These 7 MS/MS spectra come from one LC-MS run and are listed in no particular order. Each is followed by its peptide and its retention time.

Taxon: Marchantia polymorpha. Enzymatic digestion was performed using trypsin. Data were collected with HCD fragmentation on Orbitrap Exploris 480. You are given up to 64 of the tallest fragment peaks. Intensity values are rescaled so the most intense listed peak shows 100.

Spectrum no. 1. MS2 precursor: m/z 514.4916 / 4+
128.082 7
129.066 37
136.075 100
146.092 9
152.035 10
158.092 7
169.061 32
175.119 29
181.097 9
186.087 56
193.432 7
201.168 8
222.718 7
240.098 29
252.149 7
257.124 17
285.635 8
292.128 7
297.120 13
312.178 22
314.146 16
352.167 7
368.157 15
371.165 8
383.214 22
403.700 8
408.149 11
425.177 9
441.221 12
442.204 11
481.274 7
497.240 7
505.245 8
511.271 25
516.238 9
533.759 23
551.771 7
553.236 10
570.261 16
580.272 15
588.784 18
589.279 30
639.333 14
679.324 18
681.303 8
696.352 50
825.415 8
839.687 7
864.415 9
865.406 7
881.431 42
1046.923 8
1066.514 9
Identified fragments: y1 +R = 175.119 | y2 +H = 312.178 | y3 +A = 383.214 | y4 +Q = 511.271 | y5 +Q = 639.333 | y6 +G = 696.352 | y8 +GQ = 881.431 | y8(2+) = 441.221 | y9(2+) +Q = 505.245 | y10 +G = 1066.514 | y10(2+) = 533.759 | y12(2+) +YQ = 679.324 | b2 +GQ = 186.087 | b3 +Q = 314.146 | b4 +Q = 442.204 | b5 +Q = 570.261 | y8-NH3 = 864.415 | y11-NH3(2+) = 589.279 | b2-NH3 = 169.061 | b3-NH3 = 297.120 | b4-NH3 = 425.177 | b5-NH3 = 553.236 | b6-NH3 = 681.303 | a2 = 158.092 | int(QQ) = 257.124 | int(QY) = 292.128 | int(QGQG) = 371.165 | Y immonium = 136.075
Best hit: GQQQQQYQGQGQGQQAHR (99%)
RT (min): 17.6

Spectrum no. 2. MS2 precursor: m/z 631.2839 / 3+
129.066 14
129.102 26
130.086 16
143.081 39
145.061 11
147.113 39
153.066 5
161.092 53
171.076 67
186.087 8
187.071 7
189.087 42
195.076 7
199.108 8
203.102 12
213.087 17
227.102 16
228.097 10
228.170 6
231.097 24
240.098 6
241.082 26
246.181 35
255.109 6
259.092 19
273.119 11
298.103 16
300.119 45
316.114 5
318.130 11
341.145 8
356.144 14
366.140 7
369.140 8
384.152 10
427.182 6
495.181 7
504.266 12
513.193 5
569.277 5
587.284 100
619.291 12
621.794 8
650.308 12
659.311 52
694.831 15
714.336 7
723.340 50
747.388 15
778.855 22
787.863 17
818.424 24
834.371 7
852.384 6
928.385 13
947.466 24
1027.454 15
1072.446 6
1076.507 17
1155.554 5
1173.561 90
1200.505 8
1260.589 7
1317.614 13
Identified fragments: y1 +K = 147.113 | y2 +V = 246.181 | y4 +EE = 504.266 | y5 +D = 619.291 | y6 +K = 747.388 | y7 +A = 818.424 | y8 +E = 947.466 | y9 +E = 1076.507 | y10 +P = 1173.561 | y10(2+) = 587.284 | y11 +S = 1260.589 | y12 +G = 1317.614 | y12(2+) = 659.311 | y13(2+) +A = 694.831 | y14(2+) +G = 723.340 | y15(2+) +E = 787.863 | y16(2+) +E = 852.384 | b2 +ST = 189.087 | b3 +E = 318.130 | y1-H2O = 129.102 | y1-NH3 = 130.086 | y2-H2O = 228.170 | y10-H2O = 1155.554 | y11-H2O(2+) = 621.794 | y12-H2O(2+) = 650.308 | y14-H2O(2+) = 714.336 | y15-H2O(2+) = 778.855 | b2-H2O = 171.076 | b3-H2O = 300.119 | a2 = 161.092 | int(GA) = 129.066 | int(GS) = 145.061 | int(GAG) = 186.087 | int(EG) = 187.071 | int(PE-CO) = 199.108 | int(TE-CO) = 203.102 | int(TE-H2O) = 213.087 | int(PE) = 227.102 | int(TE) = 231.097 | int(EE-H2O) = 241.082 | int(EE) = 259.092 | int(GAGS) = 273.119 | int(EEG-H2O) = 298.103 | int(EEG) = 316.114 | int(PEE) = 356.144 | int(PEEA) = 427.182
Best hit: STEEGAGSPEEAKDEEVK (99%)
RT (min): 29.0

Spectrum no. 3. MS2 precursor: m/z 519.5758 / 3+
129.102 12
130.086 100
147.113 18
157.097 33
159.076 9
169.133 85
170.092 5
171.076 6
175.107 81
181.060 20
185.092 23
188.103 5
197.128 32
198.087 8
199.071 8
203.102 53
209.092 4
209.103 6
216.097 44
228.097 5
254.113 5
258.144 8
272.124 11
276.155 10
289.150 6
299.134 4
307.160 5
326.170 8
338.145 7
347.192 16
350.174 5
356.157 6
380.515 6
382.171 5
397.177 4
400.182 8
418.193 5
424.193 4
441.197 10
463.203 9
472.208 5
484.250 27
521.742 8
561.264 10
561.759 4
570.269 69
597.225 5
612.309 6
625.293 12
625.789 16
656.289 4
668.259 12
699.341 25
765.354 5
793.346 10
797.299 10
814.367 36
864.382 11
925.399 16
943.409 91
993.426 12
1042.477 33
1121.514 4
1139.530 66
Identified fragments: y1 +K = 147.113 | y2 +E = 276.155 | y3 +A = 347.192 | y4 +H = 484.250 | y5 +Q = 612.309 | y6 +S = 699.341 | y6(2+) = 350.174 | y7 +D = 814.367 | y8 +E = 943.409 | y8(2+) = 472.208 | y9 +V = 1042.477 | y9(2+) = 521.742 | y10 +P = 1139.530 | y10(2+) = 570.269 | b2 +TT = 203.102 | b4 +SQ = 418.193 | y1-H2O = 129.102 | y1-NH3 = 130.086 | y2-H2O = 258.144 | y8-H2O = 925.399 | y8-H2O(2+) = 463.203 | y10-H2O = 1121.514 | y10-H2O(2+) = 561.264 | y10-NH3(2+) = 561.759 | y11-H2O(2+) = 625.293 | y11-NH3(2+) = 625.789 | b2-H2O = 185.092 | b3-H2O = 272.124 | b4-H2O = 400.182 | a2 = 175.107 | int(PV-CO) = 169.133 | int(SQ-CO) = 188.103 | int(PV) = 197.128 | int(SQ-H2O) = 198.087 | int(HA) = 209.103 | int(SQ) = 216.097 | int(PVE) = 326.170 | int(HAE) = 338.145 | int(SQHA) = 424.193 | int(PVED) = 441.197 | int(PVEDSQ) = 656.289
Best hit: TTSQPVEDSQHAEK (99%)
RT (min): 16.5

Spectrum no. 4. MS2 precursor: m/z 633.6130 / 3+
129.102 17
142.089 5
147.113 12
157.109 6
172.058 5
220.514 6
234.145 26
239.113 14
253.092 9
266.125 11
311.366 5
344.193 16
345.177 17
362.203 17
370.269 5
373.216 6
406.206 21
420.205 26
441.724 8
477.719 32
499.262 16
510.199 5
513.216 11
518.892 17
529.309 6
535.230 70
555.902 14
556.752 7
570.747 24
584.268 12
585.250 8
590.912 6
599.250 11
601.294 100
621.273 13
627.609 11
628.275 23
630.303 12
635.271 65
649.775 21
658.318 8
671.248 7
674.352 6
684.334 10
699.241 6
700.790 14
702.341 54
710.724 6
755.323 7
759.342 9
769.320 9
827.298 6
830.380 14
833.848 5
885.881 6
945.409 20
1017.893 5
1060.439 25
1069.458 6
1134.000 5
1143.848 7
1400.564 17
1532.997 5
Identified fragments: y1 +K = 147.113 | y2 +S = 234.145 | y3 +Q = 362.203 | y4 +H = 499.262 | y5 +M = 630.303 | y6 +E = 759.342 | y7 +A = 830.380 | y8 +D = 945.409 | y9 +D = 1060.439 | y10(2+) +H = 599.250 | y11(2+) +T = 649.775 | b5 = 601.294 | b6 +T = 702.341 | b7(2+) +H = 420.205 | b8(2+) +D = 477.719 | b9 +D = 1069.458 | b9(2+) = 535.230 | b10(2+) +A = 570.747 | b11(2+) +E = 635.271 | b12 +M = 1400.564 | b12(2+) = 700.790 | b13(2+) +H = 769.320 | y1-H2O = 129.102 | y3-H2O = 344.193 | y3-NH3 = 345.177 | b5-NH3 = 584.268 | b6-H2O = 684.334 | precursor-H2O(3+) = 627.609 | int(TH) = 239.113 | int(HD) = 253.092 | int(HQ) = 266.125
Best hit: RVTEDTHDDAEMHQSK (99%)
RT (min): 16.2

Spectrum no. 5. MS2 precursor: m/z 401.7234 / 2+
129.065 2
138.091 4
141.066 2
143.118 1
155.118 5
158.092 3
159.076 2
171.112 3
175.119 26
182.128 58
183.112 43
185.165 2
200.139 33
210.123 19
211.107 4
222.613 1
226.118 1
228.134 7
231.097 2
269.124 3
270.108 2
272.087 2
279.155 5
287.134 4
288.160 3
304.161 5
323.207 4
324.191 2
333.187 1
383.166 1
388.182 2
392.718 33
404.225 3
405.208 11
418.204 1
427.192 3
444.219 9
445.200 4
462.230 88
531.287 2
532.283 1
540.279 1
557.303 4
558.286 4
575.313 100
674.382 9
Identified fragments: y1 +R = 175.119 | y2 +E = 304.161 | y3 +T = 405.208 | y4 +G = 462.230 | y5 +L = 575.313 | y5(2+) = 288.160 | y6 +V = 674.382 | b2 +QV = 228.134 | y1-NH3 = 158.092 | y2-NH3 = 287.134 | y3-NH3 = 388.182 | y4-H2O = 444.219 | y4-NH3 = 445.200 | y4-H2O(2+) = 222.613 | y5-H2O = 557.303 | y5-NH3 = 558.286 | y5-H2O(2+) = 279.155 | b2-H2O = 210.123 | b2-NH3 = 211.107 | b3-H2O = 323.207 | b3-NH3 = 324.191 | a2 = 200.139 | precursor-H2O(2+) = 392.718 | int(GT-H2O) = 141.066 | int(LG-CO) = 143.118 | int(GT) = 159.076 | int(LG) = 171.112 | int(TE) = 231.097
Best hit: QVLGTER (99%)
RT (min): 25.6

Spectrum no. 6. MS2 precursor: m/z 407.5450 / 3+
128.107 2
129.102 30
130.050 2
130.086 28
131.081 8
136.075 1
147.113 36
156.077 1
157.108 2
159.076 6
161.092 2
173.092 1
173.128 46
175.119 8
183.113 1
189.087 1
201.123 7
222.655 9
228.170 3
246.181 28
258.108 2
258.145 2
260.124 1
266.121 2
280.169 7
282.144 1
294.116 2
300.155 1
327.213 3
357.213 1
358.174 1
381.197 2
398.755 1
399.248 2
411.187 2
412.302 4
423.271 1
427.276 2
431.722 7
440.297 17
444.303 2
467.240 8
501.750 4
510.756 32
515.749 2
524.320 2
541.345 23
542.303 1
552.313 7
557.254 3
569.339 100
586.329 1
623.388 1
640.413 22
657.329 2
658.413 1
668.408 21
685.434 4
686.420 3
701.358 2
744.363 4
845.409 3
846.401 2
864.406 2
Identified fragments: y1 +R = 175.119 | y3 +LR = 444.303 | y3(2+) = 222.655 | y4(2+) +D = 280.169 | y6(2+) +SD = 381.197 | y7(2+) +T = 431.722 | y8(2+) +A = 467.240 | y9(2+) +S = 510.756 | b2 +SL = 201.123 | y1-H2O = 157.108 | y3-NH3 = 427.276 | y4-NH3 = 542.303 | y5-NH3 = 657.329 | y6-NH3 = 744.363 | y7-NH3 = 845.409 | y9-H2O(2+) = 501.750 | b2-H2O = 183.113 | a2 = 173.128 | int(SAT) = 260.124
Best hit: SLSATSDDLRR (99%)
Likely also present: RLGLEVK, 2+, precursor 407.76. Ions: y1 = 147.113 | y2 = 246.181 | b3 = 327.213 | b4 = 440.297 | b5 = 569.339 | y6 = 658.413 | b6 = 668.408
RT (min): 34.6

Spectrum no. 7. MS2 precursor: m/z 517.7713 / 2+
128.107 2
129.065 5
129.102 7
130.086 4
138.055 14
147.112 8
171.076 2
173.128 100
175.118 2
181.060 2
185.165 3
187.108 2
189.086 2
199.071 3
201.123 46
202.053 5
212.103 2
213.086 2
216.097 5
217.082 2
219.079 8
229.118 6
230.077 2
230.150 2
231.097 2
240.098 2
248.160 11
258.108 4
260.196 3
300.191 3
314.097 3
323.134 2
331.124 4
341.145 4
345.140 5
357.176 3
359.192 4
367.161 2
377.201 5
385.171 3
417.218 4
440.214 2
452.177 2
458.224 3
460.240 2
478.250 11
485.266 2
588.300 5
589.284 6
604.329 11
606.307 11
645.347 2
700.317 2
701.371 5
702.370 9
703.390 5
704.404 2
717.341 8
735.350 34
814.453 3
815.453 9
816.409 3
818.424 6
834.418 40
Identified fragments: y1 +K = 147.112 | y2 +T = 248.160 | y3 +E = 377.201 | y4 +T = 478.250 | y5 +Q = 606.307 | y6 +E = 735.350 | y7 +V = 834.418 | b2 +SL = 201.123 | b3 +V = 300.191 | y1-H2O = 129.102 | y1-NH3 = 130.086 | y2-H2O = 230.150 | y3-H2O = 359.192 | y4-H2O = 460.240 | y5-H2O = 588.300 | y5-NH3 = 589.284 | y6-H2O = 717.341 | y7-H2O = 816.409 | a2 = 173.128 | int(TE-H2O) = 213.086 | int(VE) = 229.118 | int(TE) = 231.097 | int(EQ-H2O) = 240.098 | int(EQ) = 258.108 | int(VEQ) = 357.176 | int(VEQT) = 458.224
Best hit: SLVEQTETK (99%)
RT (min): 30.6